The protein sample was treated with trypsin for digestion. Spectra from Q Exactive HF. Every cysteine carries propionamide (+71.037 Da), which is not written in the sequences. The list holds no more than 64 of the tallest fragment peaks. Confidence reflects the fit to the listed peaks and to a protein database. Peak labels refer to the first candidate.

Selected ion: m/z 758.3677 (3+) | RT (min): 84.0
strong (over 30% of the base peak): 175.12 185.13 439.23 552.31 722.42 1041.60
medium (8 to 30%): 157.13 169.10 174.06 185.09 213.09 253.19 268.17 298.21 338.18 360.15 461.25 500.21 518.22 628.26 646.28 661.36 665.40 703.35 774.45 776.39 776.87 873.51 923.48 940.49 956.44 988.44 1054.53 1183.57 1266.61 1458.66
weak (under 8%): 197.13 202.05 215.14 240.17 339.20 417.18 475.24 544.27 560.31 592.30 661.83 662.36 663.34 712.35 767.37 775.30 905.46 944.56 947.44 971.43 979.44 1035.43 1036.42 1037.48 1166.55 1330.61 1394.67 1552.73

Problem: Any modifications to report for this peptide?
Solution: Yes, record oxidation on M11 and dioxidation on W14.

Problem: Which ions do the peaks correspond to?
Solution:
  439.23 y3
  185.13 b2
  552.31 y4
  722.42 y6
  175.12 y1
  213.09 int(PD)
  157.13 a2
  1054.53 y8
  940.49 y7
  1183.57 y9
  338.18 y2
  298.21 b3
  665.40 y5
  988.44 y17(2+)
  360.15 int(PDF)
  185.09 int(PD-28)
  518.22 int(PDFGT)
  1458.66 y12
  1266.61 y10-64
  417.18 int(PDFG)
  1166.55 y9-17
  979.44 y17-18(2+)
  1394.67 y12-64
  1330.61 y10
  1552.73 y14-64
  215.14 int(IT)
  197.13 int(IT-18)

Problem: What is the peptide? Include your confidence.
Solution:
* IAIPDFGTGAM(ox)ENW(diox)GLITYR (90%)